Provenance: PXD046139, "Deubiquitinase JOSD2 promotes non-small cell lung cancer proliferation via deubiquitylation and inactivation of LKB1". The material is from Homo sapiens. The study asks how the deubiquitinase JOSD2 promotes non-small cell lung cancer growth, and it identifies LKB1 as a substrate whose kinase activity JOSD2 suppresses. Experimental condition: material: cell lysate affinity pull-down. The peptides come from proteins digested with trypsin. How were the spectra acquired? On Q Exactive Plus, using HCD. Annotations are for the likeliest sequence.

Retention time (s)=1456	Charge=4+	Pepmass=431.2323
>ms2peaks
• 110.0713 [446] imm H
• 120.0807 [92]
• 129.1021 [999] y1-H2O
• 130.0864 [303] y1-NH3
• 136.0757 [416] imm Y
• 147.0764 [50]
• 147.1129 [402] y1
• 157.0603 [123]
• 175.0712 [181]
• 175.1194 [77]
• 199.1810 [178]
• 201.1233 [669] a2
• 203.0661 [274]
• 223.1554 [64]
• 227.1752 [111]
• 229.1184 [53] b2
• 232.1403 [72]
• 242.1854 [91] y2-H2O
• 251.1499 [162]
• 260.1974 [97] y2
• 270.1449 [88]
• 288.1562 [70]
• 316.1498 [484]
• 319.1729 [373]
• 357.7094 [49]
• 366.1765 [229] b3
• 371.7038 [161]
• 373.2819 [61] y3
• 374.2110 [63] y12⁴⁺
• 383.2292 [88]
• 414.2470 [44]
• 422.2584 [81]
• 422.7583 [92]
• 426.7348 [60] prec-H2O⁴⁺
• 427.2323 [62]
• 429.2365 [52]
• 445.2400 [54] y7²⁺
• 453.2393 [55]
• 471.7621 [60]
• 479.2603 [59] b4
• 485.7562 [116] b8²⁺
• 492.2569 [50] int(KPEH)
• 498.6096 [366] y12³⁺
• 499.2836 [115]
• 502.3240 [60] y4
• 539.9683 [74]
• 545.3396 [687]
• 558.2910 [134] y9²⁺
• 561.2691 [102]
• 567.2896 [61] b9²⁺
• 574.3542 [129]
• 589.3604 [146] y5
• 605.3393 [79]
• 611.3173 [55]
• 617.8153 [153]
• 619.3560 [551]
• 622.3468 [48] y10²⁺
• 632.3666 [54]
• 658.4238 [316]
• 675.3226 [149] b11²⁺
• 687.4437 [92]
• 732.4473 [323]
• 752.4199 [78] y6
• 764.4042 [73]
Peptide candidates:
* DIHIKPEHYSELIK 90%
Modifications: none; Matched intensity: 47%; Bonds covered: 11 of 13; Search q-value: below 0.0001; Protein match: tRNA methyltransferase 10 homolog A (TRMT10A, Q8TBZ6); Position in protein: 166-179; Measured neutral mass: 1720.900 Da